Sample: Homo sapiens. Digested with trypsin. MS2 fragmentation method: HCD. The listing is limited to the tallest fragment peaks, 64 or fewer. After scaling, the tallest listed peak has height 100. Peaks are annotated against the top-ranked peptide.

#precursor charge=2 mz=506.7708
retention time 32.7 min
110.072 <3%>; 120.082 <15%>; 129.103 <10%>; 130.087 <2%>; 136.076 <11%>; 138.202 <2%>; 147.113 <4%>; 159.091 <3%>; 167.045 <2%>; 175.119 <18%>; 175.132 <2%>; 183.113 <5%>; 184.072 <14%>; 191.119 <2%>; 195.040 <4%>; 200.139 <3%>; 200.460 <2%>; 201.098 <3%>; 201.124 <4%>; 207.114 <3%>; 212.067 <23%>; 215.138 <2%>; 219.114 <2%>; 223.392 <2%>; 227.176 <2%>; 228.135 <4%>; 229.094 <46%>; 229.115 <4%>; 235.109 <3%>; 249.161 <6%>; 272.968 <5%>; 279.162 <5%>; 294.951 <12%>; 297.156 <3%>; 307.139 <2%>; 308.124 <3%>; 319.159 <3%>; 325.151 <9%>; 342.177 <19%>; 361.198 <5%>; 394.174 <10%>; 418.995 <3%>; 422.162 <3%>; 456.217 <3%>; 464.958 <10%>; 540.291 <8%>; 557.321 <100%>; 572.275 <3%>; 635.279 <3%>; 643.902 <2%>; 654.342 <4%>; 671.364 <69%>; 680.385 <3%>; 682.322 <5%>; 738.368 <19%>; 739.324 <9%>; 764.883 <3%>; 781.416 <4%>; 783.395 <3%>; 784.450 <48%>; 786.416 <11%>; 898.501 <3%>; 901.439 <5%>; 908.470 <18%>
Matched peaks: W immonium (159.091), y1 (175.119), internal NL-28 (200.139), a2 (201.098), b2-17 (212.067), internal NL (228.135), b2 (229.094), y4^2+ (279.162), b3-17 (325.151), b3 (342.177), y2 (361.198), b4 (456.217), y4-17 (540.291), y4 (557.321), y5-17 (654.342), y5 (671.364), y6 (784.450), y7 (898.501)
Sequences that fit:
* NNLNPVWR (confident)
Calculated mass: 1011.5250 Da
Error: +2.0 ppm
From protein: Copine-3 (CPNE3, O75131)
Location: 185-192
Observed mass: 1011.527 Da